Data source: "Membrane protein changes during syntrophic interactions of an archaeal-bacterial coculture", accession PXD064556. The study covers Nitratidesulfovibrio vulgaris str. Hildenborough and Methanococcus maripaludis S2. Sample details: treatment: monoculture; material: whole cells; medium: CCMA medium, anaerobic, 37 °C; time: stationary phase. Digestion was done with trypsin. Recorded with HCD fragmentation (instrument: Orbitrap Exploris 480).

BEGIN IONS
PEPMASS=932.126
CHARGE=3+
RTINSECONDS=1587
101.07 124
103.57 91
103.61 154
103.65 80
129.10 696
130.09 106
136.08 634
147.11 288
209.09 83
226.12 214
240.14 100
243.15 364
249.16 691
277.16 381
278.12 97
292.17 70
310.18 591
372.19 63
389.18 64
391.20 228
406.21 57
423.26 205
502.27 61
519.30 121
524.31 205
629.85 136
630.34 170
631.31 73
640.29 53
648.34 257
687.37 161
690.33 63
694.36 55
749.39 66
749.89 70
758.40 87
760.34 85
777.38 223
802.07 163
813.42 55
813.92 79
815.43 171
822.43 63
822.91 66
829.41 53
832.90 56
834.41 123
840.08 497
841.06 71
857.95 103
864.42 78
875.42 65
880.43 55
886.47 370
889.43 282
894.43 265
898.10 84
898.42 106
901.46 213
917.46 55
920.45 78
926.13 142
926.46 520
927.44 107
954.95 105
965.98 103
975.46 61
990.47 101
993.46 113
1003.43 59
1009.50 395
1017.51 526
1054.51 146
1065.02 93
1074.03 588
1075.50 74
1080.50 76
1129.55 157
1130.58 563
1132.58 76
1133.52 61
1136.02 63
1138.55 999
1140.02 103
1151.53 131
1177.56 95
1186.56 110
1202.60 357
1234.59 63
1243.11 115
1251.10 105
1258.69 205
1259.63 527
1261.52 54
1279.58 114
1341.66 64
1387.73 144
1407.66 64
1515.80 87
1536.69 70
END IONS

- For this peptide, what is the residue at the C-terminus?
  Residue: lysine (K).

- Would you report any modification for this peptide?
  No modifications to list.

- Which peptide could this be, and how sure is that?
  - LYNKEESESAQQEKLMAQYTLYK | 0.99

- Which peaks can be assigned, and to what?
  101.07  immonium Q
129.10  y1-H2O
130.09  y1-NH3
136.08  immonium Y
147.11  y1
243.15  internal-NK
249.16  a2
277.16  b2
278.12  internal-YN
292.17  y2-H2O
310.18  y2
372.19  internal-NKE
391.20  b3
406.21  internal-YNK
423.26  y3
502.27  b4-NH3
519.30  b4
524.31  y4
629.85  y10^2+
631.31  b5-NH3
640.29  b11^2+
648.34  b5
687.37  y5
749.39  y12-H2O^2+
749.89  y12-NH3^2+
758.40  y12^2+
777.38  b6
802.07  y20^3+
813.42  y13-H2O^2+
813.92  y13-NH3^2+
815.43  y6
822.43  y13^2+
832.90  b14^2+
840.08  y21^3+
857.95  y14^2+
864.42  b7
880.43  b15-H2O^2+
886.47  y7
889.43  b15^2+
894.43  y22^3+
901.46  y15^2+
926.13  p-H2O^3+
926.46  p-NH3^3+
954.95  b16^2+
965.98  y16^2+
975.46  b8-H2O
990.47  b17^2+
993.46  b8
1009.50  y17^2+
1017.51  y8
1054.51  b18^2+
1065.02  y18-H2O^2+
1074.03  y18^2+
1129.55  y19-H2O^2+
1133.52  b10-H2O
1138.55  y19^2+
1151.53  b10
1177.56  b20-H2O^2+
1186.56  b20^2+
1202.60  y20^2+
1234.59  b21-NH3^2+
1243.11  b21^2+
1251.10  y21-NH3^2+
1258.69  y10
1279.58  b11
1387.73  y11
1515.80  y12
1536.69  b13